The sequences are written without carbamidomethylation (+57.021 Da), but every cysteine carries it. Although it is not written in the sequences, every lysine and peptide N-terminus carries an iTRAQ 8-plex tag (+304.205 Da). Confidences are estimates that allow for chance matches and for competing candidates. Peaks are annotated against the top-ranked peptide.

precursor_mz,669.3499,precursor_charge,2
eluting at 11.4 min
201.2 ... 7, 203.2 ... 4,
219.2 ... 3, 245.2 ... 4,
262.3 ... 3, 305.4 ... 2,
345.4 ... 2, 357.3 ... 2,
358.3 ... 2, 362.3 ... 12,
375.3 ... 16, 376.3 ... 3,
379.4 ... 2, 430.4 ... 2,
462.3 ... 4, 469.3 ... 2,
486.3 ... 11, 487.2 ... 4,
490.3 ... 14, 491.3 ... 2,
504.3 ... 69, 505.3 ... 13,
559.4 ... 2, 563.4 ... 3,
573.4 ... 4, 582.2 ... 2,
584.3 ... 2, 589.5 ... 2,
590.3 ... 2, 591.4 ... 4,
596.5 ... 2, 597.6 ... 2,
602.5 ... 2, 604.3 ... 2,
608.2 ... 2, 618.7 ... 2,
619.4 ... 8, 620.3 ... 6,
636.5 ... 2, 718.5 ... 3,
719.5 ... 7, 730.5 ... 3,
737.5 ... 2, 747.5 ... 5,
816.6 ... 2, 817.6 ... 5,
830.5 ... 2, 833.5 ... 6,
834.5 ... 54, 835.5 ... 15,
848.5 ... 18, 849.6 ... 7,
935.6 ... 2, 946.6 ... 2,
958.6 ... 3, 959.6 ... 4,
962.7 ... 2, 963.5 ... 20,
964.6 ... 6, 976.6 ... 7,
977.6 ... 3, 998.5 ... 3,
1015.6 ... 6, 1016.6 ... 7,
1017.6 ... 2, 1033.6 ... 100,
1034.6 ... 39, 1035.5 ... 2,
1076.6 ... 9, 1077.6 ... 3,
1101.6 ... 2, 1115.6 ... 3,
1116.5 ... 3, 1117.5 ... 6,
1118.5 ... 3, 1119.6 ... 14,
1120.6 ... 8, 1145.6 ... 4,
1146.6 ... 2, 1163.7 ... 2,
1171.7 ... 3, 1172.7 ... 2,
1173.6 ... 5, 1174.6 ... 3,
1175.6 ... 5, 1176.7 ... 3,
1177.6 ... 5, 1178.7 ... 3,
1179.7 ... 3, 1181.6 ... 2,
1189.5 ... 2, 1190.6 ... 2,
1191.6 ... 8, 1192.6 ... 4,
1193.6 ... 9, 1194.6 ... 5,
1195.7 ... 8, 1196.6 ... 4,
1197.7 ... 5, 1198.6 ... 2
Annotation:
y2: 262.3
y3: 375.3
y4: 504.3
y5: 619.4
y6: 747.5
y7: 848.5
y8: 976.6
b1: 362.3
b2: 490.3
b3: 591.4
b4: 719.5
b5: 834.5
b6: 963.5
b7: 1076.6
b8: 1163.7
y2-NH3: 245.2
y3-H2O: 357.3
y4-H2O: 486.3
y6-NH3: 730.5
y7-H2O: 830.5
y8-H2O: 958.6
y8-NH3: 959.6
b3-H2O: 573.4
b8-H2O: 1145.6
a2: 462.3
a3: 563.4
y3 M+1: 376.3
b2 M+1: 491.3
y4 M+1: 505.3
b5 M+1: 835.5
y7 M+1: 849.6
b6 M+1: 964.6
y8 M+1: 977.6
b7 M+1: 1077.6
Possible identities: {"GQTQDEISR": "confident, 99%"}
Modified residues: only the fixed ones
Chemical formula: C47[13C]7H92N17[15N]O21
Mass error: -2.8 ppm
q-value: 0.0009
Protein match: KH homology domain-containing protein 4 (Khdc4, A6J698)
Residues: 124-132
Residues the ladder does not order: none

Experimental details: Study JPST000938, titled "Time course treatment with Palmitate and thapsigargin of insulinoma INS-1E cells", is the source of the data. The sample was sourced from Rattus rattus. Recorded for this sample: material: INS-1E insulinoma cells; strain: INS-1E. The protease used was trypsin. How were the spectra acquired? On LTQ Orbitrap Velos, using CID. Fragments were measured at unit resolution, so match them within 0.5 m/z.